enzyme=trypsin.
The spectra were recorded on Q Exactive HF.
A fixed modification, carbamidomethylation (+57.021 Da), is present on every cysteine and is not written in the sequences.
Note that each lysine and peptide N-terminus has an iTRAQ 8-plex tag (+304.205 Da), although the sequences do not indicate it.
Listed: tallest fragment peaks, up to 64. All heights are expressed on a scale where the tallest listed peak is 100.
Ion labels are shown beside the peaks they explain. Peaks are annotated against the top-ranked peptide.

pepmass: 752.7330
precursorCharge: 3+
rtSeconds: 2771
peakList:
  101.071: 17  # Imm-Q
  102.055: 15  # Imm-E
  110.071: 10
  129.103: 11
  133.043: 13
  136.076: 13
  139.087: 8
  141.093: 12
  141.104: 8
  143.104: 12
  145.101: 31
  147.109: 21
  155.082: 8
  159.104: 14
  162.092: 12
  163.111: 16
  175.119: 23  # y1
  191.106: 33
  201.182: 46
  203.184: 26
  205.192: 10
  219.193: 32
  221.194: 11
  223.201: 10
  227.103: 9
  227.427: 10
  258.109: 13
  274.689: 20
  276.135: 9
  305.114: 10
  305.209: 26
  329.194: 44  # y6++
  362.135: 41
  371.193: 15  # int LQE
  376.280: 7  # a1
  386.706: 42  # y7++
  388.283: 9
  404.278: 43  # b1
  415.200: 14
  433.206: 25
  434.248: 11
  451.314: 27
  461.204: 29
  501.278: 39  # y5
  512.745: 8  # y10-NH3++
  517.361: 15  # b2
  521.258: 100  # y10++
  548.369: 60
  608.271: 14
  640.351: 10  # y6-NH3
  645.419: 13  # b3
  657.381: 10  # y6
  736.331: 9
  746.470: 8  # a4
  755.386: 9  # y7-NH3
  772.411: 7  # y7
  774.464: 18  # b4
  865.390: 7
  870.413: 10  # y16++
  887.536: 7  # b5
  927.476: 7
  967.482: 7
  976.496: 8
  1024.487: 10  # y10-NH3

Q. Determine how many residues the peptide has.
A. Residue count: 18.

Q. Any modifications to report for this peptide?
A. Modifications to report: none.

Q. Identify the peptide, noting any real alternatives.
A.
- VLQELVNDGPDDRPAGTR	firm, 99%

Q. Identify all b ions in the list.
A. b1, b2, b3, b4 and b5.

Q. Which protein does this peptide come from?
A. PDZ and LIM domain protein 3 (PDLIM3, A0A8C2SDG7), residues 295 to 312.